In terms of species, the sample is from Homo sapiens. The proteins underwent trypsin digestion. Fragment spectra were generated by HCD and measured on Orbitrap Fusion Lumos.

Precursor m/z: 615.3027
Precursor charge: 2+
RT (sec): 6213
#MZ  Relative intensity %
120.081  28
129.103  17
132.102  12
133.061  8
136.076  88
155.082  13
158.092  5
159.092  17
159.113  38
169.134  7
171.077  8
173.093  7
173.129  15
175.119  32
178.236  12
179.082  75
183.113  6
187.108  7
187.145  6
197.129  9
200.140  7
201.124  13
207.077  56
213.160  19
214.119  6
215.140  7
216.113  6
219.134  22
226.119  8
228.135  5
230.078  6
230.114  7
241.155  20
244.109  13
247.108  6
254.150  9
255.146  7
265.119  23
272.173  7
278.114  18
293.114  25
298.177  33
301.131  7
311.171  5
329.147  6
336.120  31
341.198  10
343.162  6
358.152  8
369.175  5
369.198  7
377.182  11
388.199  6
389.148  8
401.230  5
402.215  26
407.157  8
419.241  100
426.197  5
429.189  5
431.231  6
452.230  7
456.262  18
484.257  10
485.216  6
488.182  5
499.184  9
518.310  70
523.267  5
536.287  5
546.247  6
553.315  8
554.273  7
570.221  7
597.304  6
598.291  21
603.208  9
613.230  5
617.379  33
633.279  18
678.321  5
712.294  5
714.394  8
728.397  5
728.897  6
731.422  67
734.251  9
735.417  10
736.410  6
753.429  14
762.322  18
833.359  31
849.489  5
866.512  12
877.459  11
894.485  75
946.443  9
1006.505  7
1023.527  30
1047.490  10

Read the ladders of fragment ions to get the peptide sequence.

With a charge of 2+, the precursor at m/z 615.3027 amounts to 1228.591 Da as a neutral molecule.

y ions in order from the C-terminus, measured from water plus a proton (19.018):
y1 175.119: +156.101 = R
y3 419.241: +244.122 = a mass that would fit F + P, or L/I + M
y4 518.310: +99.069 = V
y5 617.379: +99.069 = V
y6 731.422: +114.043 = N
y7 894.485: +163.063 = Y
y8 1023.527: +129.042 = E
Spacing between the final y ion and MH+: 206.07 = Y with the terminal +43.01

b ladder, starting at 1.007 for a proton, read from the N-terminus:
b1 207.077: +206.070 = Y with the terminal +43.01
b2 336.120: +129.043 = E
b3 499.184: +163.064 = Y
b4 613.230: +114.046 = N
b5 712.294: +99.064 = V

So far the sequence reads (carb)-YEYNVV[244.122]R, with masses in place of the unread parts.

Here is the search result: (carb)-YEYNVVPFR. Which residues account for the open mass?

244.122: PF, 244.121 by calculation
Its calculated mass is 1228.588 Da, and the precursor gives 1228.591.

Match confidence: 0.90
Peak annotations: 175.119 = y1; 419.241 = y3; 518.310 = y4; 617.379 = y5; 731.422 = y6; 894.485 = y7; 1023.527 = y8; 207.077 = b1; 336.120 = b2; 499.184 = b3; 613.230 = b4; 712.294 = b5; 158.092 = y1-NH3; 401.230 = y3-H2O; 402.215 = y3-NH3; 714.394 = y6-NH3; 877.459 = y7-NH3; 1006.505 = y8-NH3; 179.082 = a1; 169.134 = int VP-CO; 197.129 = int VP; 214.119 = int NV; 265.119 = int EY-CO; 278.114 = int YN; 293.114 = int EY; 377.182 = int YNV; 389.148 = int EYN-H2O; 407.157 = int EYN; 120.081 = imm F; 136.076 = imm Y